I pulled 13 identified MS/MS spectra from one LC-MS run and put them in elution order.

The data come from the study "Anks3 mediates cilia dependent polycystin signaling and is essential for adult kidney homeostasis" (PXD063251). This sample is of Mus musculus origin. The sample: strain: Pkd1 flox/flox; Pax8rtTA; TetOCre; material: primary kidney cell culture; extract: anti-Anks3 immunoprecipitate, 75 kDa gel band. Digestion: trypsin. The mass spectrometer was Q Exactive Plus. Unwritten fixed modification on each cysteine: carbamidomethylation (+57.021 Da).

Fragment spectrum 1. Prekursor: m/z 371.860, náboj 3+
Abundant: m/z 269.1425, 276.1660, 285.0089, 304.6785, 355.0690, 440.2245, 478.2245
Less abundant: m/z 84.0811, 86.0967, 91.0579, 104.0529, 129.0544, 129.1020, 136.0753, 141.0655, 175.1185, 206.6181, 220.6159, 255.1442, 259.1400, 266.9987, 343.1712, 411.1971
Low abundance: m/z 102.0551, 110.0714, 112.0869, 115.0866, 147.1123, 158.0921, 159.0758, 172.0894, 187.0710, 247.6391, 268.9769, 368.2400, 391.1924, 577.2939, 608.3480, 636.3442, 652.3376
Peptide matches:
#1 GERPPVSDTR: 0.99
Theoretical neutral mass: 1112.5574 Da
Share of listed intensity explained: 51%
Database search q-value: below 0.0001
Measured neutral mass: 1112.558 Da
Interpreted peaks: 175.1185 is y1 | 276.1660 is y2 | 391.1924 is y3 | 478.2245 is y4 | 577.2939 is y5 | 187.0710 is b2 | 343.1712 is b3 | 172.0894 is b3(2+) | 440.2245 is b4 | 220.6159 is b4(2+) | 269.1425 is b5(2+) | 636.3442 is b6 | 158.0921 is y1-NH3 | 259.1400 is y2-NH3 | 159.0758 is a2 | 608.3480 is a6 | 102.0551 is immonium E | 112.0869 is immonium R-NH3

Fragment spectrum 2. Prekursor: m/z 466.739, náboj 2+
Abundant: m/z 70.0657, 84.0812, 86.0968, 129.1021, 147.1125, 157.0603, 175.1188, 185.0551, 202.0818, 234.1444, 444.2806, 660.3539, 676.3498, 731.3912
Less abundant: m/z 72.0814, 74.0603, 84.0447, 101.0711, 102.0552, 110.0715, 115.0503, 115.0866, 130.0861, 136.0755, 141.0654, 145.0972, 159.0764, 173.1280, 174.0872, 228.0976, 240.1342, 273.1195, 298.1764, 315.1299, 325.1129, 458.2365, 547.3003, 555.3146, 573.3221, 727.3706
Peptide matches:
#1 SNASEPLSK: 0.99
Theoretical neutral mass: 931.4611 Da
Share of listed intensity explained: 67%
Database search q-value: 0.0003
Measured neutral mass: 931.463 Da
Interpreted peaks: 147.1125 is y1 | 234.1444 is y2 | 444.2806 is y4 | 573.3221 is y5 | 660.3539 is y6 | 731.3912 is y7 | 202.0818 is b2 | 273.1195 is b3 | 129.1021 is y1-H2O | 130.0861 is y1-NH3 | 555.3146 is y5-H2O | 185.0551 is b2-NH3 | 174.0872 is a2 | 141.0654 is int AS-H2O | 159.0764 is int AS | 298.1764 is int PLS | 70.0657 is immonium P | 84.0447 is immonium E-H2O | 84.0812 is immonium K-NH3 | 86.0968 is immonium L/I | 102.0552 is immonium E

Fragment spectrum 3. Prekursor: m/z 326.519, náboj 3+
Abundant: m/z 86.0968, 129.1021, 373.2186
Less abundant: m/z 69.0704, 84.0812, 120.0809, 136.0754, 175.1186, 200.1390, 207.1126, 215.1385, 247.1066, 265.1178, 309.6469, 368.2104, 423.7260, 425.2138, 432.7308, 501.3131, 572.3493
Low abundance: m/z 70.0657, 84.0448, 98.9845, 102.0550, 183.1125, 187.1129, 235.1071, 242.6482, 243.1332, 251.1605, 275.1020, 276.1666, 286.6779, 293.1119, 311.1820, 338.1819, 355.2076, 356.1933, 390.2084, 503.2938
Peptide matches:
#1 IEYAKPTR: 0.99
Theoretical neutral mass: 976.5342 Da
Share of listed intensity explained: 77%
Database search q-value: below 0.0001
Measured neutral mass: 976.535 Da
Interpreted peaks: 175.1186 is y1 | 276.1666 is y2 | 373.2186 is y3 | 187.1129 is y3(2+) | 501.3131 is y4 | 251.1605 is y4(2+) | 572.3493 is y5 | 286.6779 is y5(2+) | 368.2104 is y6(2+) | 432.7308 is y7(2+) | 243.1332 is b2 | 355.2076 is y3-H2O | 356.1933 is y3-NH3 | 242.6482 is y4-NH3(2+) | 423.7260 is y7-H2O(2+) | 215.1385 is a2 | 200.1390 is int AK | 207.1126 is int YA-CO | 235.1071 is int YA | 265.1178 is int EY-CO | 275.1020 is int EY-H2O | 293.1119 is int EY | 70.0657 is immonium P | 84.0448 is immonium E-H2O | 84.0812 is immonium K-NH3 | 86.0968 is immonium L/I | 102.0550 is immonium E | 136.0754 is immonium Y

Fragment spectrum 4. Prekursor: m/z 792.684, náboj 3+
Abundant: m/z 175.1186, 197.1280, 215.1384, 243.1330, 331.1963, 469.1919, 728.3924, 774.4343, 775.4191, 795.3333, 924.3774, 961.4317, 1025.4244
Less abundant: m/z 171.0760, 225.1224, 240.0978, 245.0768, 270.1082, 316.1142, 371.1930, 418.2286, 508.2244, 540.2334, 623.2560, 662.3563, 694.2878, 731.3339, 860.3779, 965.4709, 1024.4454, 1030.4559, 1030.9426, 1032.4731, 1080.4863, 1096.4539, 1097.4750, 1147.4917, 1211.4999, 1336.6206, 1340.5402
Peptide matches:
#1 STQSENQHQGAQDTSDLMSPSK: 0.90
Theoretical neutral mass: 2375.0295 Da
Share of listed intensity explained: 16%
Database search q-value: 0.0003
Measured neutral mass: 2375.030 Da
Interpreted peaks: 331.1963 is y3 | 418.2286 is y4 | 662.3563 is y6 | 965.4709 is y9 | 1080.4863 is y10 | 1336.6206 is y13 | 1030.4559 is y19(2+) | 1097.4750 is b10 | 171.0760 is b2-H2O | 540.2334 is b10-H2O(2+)

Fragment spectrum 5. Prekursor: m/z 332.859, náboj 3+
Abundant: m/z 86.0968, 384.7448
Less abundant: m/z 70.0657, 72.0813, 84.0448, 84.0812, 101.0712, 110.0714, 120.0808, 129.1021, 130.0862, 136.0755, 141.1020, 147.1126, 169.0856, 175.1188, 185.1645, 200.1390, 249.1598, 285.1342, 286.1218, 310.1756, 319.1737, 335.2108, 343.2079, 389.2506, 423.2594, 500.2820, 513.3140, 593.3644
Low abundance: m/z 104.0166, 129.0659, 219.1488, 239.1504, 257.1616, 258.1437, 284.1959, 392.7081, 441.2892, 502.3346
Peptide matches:
#1 LVFHGPAQK: 0.99
Theoretical neutral mass: 995.5553 Da
Share of listed intensity explained: 58%
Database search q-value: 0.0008
Measured neutral mass: 995.555 Da
Interpreted peaks: 147.1126 is y1 | 500.2820 is y5 | 319.1737 is y6(2+) | 392.7081 is y7(2+) | 129.1021 is y1-H2O | 130.0862 is y1-NH3 | 257.1616 is y2-H2O | 258.1437 is y2-NH3 | 185.1645 is a2 | 285.1342 is int FH | 70.0657 is immonium P | 72.0813 is immonium V | 84.0448 is immonium Q-NH3 | 84.0812 is immonium K-NH3 | 86.0968 is immonium L/I | 101.0712 is immonium Q | 110.0714 is immonium H | 120.0808 is immonium F

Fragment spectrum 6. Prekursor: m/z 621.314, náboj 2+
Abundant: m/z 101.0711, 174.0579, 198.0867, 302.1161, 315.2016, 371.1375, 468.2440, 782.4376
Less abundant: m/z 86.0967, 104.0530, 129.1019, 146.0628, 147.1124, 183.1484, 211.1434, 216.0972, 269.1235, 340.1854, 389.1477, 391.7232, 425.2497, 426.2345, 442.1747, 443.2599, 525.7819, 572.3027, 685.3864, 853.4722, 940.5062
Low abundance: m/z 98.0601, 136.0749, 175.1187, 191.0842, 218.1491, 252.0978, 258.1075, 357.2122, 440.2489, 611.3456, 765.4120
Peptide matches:
#1 [Acetyl]-MQSAPLEQPAK: 0.99
Theoretical neutral mass: 1240.6122 Da
Share of listed intensity explained: 93%
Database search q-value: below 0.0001
Measured neutral mass: 1240.613 Da
Interpreted peaks: 147.1124 is y1 | 218.1491 is y2 | 315.2016 is y3 | 443.2599 is y4 | 572.3027 is y5 | 685.3864 is y6 | 782.4376 is y7 | 391.7232 is y7(2+) | 853.4722 is y8 | 940.5062 is y9 | 174.0579 is b1 | 302.1161 is b2 | 389.1477 is b3 | 129.1019 is y1-H2O | 425.2497 is y4-H2O | 426.2345 is y4-NH3 | 765.4120 is y7-NH3 | 525.7819 is y10-H2O(2+) | 371.1375 is b3-H2O | 442.1747 is b4-H2O | 146.0628 is a1 | 183.1484 is int PL-CO | 198.0867 is int QS-H2O | 211.1434 is int PL | 216.0972 is int QS | 258.1075 is int EQ | 340.1854 is int PLE | 468.2440 is int PLEQ | 86.0967 is immonium L/I | 101.0711 is immonium Q | 104.0530 is immonium M

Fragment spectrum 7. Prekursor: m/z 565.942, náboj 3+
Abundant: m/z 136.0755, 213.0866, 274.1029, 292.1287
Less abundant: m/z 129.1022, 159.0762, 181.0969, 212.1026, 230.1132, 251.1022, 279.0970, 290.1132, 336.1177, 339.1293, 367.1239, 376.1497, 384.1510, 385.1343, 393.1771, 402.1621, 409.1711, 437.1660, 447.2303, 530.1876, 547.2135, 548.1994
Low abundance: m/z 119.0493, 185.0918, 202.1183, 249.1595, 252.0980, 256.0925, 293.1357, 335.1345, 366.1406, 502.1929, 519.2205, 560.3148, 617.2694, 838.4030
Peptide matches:
#1 M[Oxidation]RPDTLQDYIGQSR: 0.90
Theoretical neutral mass: 1694.8046 Da
Share of listed intensity explained: 26%
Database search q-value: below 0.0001
Measured neutral mass: 1694.804 Da
Interpreted peaks: 447.2303 is y4 | 560.3148 is y5 | 838.4030 is y7 | 617.2694 is b5 | 136.0755 is immonium Y

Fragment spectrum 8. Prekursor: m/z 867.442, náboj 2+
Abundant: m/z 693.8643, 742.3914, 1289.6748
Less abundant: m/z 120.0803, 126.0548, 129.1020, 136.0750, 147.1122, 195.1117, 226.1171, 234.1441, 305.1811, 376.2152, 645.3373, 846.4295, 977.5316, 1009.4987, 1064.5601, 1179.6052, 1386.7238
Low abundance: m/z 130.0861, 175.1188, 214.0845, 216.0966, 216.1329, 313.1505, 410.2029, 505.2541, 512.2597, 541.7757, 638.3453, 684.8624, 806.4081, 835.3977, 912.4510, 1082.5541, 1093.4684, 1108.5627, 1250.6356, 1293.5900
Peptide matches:
#1 YSPPPQSPELYVAASK: 0.99
Theoretical neutral mass: 1732.8672 Da
Share of listed intensity explained: 82%
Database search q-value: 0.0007
Measured neutral mass: 1732.869 Da
Interpreted peaks: 147.1122 is y1 | 234.1441 is y2 | 305.1811 is y3 | 376.2152 is y4 | 638.3453 is y6 | 977.5316 is y9 | 1064.5601 is y10 | 1289.6748 is y12 | 645.3373 is y12(2+) | 1386.7238 is y13 | 693.8643 is y13(2+) | 742.3914 is y14(2+) | 129.1020 is y1-H2O | 130.0861 is y1-NH3 | 216.1329 is y2-H2O | 684.8624 is y13-H2O(2+) | 195.1117 is int PP | 216.0966 is int QS | 226.1171 is int PQ | 313.1505 is int PQS | 410.2029 is int PPQS | 136.0750 is immonium Y

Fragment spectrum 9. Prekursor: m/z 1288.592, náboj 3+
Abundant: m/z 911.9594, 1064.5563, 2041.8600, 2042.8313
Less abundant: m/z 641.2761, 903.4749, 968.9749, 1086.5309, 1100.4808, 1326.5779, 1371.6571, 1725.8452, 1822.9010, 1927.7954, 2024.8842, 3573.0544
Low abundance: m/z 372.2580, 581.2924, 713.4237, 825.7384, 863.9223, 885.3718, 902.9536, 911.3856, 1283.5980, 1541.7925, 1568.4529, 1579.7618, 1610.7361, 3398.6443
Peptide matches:
#1 DLDENEVERPEEENASANPPSGIEEEAAENGVAKPK: 0.90
Theoretical neutral mass: 3862.7617 Da
Share of listed intensity explained: 66%
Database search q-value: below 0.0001
Measured neutral mass: 3862.754 Da
Interpreted peaks: 372.2580 is y3 | 713.4237 is y7 | 1371.6571 is y13 | 1541.7925 is y15 | 1725.8452 is y17 | 1822.9010 is y18 | 911.9594 is y18(2+) | 968.9749 is y19(2+) | 1100.4808 is b9 | 1326.5779 is b11 | 885.3718 is b15(2+) | 1927.7954 is b17 | 2041.8600 is b18 | 902.9536 is y18-H2O(2+) | 581.2924 is int PPSGIE

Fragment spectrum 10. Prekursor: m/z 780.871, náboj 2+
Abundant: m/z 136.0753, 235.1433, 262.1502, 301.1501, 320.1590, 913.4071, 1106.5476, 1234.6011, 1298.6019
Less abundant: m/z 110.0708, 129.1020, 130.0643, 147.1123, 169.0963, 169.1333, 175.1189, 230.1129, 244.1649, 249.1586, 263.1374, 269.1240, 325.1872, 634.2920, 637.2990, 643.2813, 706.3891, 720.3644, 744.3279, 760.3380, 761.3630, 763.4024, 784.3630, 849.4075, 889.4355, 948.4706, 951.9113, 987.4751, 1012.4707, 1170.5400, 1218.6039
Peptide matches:
#1 YVGAGTVEFIM[Oxidation]DSR: 0.99
Theoretical neutral mass: 1559.7290 Da
Share of listed intensity explained: 65%
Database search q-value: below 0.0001
Measured neutral mass: 1559.727 Da
Interpreted peaks: 175.1189 is y1 | 262.1502 is y2 | 637.2990 is y5 | 784.3630 is y6 | 913.4071 is y7 | 1012.4707 is y8 | 1170.5400 is y10 | 1298.6019 is y12 | 263.1374 is b2 | 320.1590 is b3 | 720.3644 is y6-CH4SO | 849.4075 is y7-CH4SO | 948.4706 is y8-CH4SO | 1106.5476 is y10-CH4SO | 1234.6011 is y12-CH4SO | 235.1433 is a2 | 230.1129 is int AGT | 136.0753 is immonium Y

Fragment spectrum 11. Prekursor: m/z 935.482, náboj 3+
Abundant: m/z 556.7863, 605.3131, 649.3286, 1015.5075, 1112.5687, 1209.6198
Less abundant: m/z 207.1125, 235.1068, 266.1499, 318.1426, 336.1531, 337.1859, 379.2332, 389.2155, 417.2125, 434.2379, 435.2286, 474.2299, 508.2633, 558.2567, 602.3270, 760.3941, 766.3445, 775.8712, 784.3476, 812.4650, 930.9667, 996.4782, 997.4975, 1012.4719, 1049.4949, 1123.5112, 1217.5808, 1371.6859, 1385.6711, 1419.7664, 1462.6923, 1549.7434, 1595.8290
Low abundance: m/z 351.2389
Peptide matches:
#1 EPPPAYEPPAPAPAPLPPPSAPSVQSSR: 0.90
Theoretical neutral mass: 2803.4181 Da
Share of listed intensity explained: 68%
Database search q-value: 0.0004
Measured neutral mass: 2803.424 Da
Interpreted peaks: 760.3941 is y7 | 1015.5075 is y10 | 508.2633 is y10(2+) | 1112.5687 is y11 | 556.7863 is y11(2+) | 1209.6198 is y12 | 605.3131 is y12(2+) | 1419.7664 is y14 | 784.3476 is b7 | 1049.4949 is b10 | 1217.5808 is b12 | 1385.6711 is b14 | 997.4975 is y10-H2O | 474.2299 is b5-H2O | 766.3445 is b7-H2O | 207.1125 is int AY-CO | 235.1068 is int AY | 266.1499 is int PPA | 337.1859 is int PAPA | 379.2332 is int PAPL | 434.2379 is int PPAPA | 558.2567 is int PPAYE

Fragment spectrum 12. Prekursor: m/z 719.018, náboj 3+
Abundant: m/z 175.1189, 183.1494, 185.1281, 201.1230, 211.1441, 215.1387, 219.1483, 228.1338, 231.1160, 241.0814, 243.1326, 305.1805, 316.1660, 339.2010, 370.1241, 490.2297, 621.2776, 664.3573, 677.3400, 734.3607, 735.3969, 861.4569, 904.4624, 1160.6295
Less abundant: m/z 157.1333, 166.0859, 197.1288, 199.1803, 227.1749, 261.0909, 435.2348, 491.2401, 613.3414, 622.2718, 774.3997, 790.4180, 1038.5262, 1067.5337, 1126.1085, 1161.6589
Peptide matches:
#1 [Gln->pyro-Glu]-QEEVEQTPLQEALNQLM[Oxidation]R: 0.90
Theoretical neutral mass: 2154.0263 Da
Share of listed intensity explained: 20%
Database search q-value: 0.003
Measured neutral mass: 2154.032 Da
Interpreted peaks: 175.1189 is y1 | 435.2348 is y3 | 677.3400 is y5 | 790.4180 is y6 | 861.4569 is y7 | 241.0814 is b2 | 370.1241 is b3 | 613.3414 is y5-CH4SO

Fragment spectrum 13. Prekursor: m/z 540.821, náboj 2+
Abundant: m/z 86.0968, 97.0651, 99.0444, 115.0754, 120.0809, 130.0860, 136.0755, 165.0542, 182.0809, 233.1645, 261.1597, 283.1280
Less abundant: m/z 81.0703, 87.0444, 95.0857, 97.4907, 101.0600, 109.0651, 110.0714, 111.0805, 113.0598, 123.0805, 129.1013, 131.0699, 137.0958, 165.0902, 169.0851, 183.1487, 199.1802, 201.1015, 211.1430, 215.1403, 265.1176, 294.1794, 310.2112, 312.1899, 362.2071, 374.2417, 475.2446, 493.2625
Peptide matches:
#1 LFILTPLTY: 0.99
Theoretical neutral mass: 1079.6267 Da
Share of listed intensity explained: 52%
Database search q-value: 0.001
Measured neutral mass: 1079.627 Da
Interpreted peaks: 182.0809 is y1 | 283.1280 is y2 | 493.2625 is y4 | 261.1597 is b2 | 374.2417 is b3 | 265.1176 is y2-H2O | 233.1645 is a2 | 183.1487 is int PL-CO | 211.1430 is int PL | 215.1403 is int LT | 294.1794 is int LTP-H2O | 312.1899 is int LTP | 86.0968 is immonium L/I | 120.0809 is immonium F | 136.0755 is immonium Y